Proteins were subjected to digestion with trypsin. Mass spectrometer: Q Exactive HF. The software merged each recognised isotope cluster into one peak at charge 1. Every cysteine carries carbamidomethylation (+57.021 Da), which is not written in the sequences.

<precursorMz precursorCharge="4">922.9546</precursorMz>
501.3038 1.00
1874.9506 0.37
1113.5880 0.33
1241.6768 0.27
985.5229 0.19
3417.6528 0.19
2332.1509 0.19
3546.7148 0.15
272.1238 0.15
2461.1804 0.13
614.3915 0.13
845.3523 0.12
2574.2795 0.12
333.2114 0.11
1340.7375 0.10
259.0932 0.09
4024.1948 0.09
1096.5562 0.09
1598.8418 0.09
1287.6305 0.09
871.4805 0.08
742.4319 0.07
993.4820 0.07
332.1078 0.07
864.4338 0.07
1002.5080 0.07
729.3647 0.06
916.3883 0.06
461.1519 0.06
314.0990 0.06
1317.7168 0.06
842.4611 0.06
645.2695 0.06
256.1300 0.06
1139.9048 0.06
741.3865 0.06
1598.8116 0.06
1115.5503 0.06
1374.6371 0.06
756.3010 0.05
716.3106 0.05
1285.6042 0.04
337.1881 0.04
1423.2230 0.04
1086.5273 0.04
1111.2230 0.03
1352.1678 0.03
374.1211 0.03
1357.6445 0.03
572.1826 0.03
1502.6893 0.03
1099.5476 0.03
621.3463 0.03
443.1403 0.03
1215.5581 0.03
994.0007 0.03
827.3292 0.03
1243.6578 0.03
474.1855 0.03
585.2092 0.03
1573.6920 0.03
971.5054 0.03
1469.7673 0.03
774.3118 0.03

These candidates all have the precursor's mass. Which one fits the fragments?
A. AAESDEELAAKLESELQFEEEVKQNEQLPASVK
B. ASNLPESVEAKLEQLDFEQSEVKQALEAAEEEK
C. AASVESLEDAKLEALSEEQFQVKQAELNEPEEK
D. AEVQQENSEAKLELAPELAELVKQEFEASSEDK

The answer is A. A count of matched b and y ions gives 27 for A, 0 for B, 1 for C and 0 for D.

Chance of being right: 0.99
Annotation: 501.3038 = y_5 | 1874.9506 = y_16 | 1113.5880 = y_10 | 1241.6768 = y_11 | 985.5229 = y_9 | 3417.6528 = y_30 | 2332.1509 = y_20 | 3546.7148 = y_31 | 272.1238 = b_3 | 2461.1804 = y_21 | 614.3915 = y_6 | 845.3523 = b_8 | 2574.2795 = y_22 | 333.2114 = y_3 | 1340.7375 = y_12 | 259.0932 = int EE | 1096.5562 = y_10-NH3 | 1598.8418 = y_14 | 1287.6305 = y_22 2+ | 871.4805 = y_8 | 742.4319 = y_7 | 993.4820 = y_17-NH3 2+ | 332.1078 = int ESD | 864.4338 = y_15 2+ | 916.3883 = b_9 | 461.1519 = int ESDE | 314.0990 = int ESD-H2O | 256.1300 = int PAS | 1139.9048 = y_30 3+ | 1357.6445 = b_13 | 621.3463 = y_11 2+ | 1215.5581 = b_22-H2O 2+ | 827.3292 = b_8-H2O | 474.1855 = b_5 | 585.2092 = b_6-H2O | 1573.6920 = b_15 | 1469.7673 = y_13